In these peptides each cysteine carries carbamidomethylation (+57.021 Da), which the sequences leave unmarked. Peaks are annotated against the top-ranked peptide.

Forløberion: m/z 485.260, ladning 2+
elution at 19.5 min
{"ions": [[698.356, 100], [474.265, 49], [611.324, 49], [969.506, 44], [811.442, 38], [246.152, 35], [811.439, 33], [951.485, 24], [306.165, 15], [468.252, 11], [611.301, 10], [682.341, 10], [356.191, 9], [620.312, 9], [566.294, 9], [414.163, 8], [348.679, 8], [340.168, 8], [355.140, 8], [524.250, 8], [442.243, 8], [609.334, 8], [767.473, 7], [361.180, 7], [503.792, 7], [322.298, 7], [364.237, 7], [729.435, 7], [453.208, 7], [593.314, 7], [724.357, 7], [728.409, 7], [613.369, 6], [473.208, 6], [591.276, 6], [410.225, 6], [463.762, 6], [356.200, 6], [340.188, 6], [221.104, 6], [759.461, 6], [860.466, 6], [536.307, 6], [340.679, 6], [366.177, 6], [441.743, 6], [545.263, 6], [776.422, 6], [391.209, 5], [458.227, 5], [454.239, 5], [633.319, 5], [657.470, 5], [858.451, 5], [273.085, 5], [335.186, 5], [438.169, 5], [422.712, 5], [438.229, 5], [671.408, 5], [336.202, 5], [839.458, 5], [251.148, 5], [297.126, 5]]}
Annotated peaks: 246.15 y2 | 361.18 y3 | 474.27 y4 | 611.32 y5 | 306.17 y5^2 | 698.36 y6 | 811.44 y7 | 441.74 y8^2 | 609.33 b6 | 724.36 b7 | 593.31 y5-H2O | 340.68 y6-H2O^2 | 969.51 p | 251.15 internal-HL | 366.18 internal-HLD | 453.21 internal-SHLD
Ranked matches: {"SALSHLDAR": 0.99}
PTMs: none; Elemental formula: C40H68N14O14; Theoretical neutral mass: 968.5039 Da; Matched intensity: 52%; Backbone bonds with an ion: 7 of 8; Organism: Caulobacter vibrioides; Specificity: one end was not made by the enzyme

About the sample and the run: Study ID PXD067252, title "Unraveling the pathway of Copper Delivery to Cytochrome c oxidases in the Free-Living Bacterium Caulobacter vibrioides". Origin (species): Caulobacter vibrioides NA1000. Experimental condition: strain: NA1000; material: whole cells. Digestion was done with trypsin. Recorded on timsTOF Pro.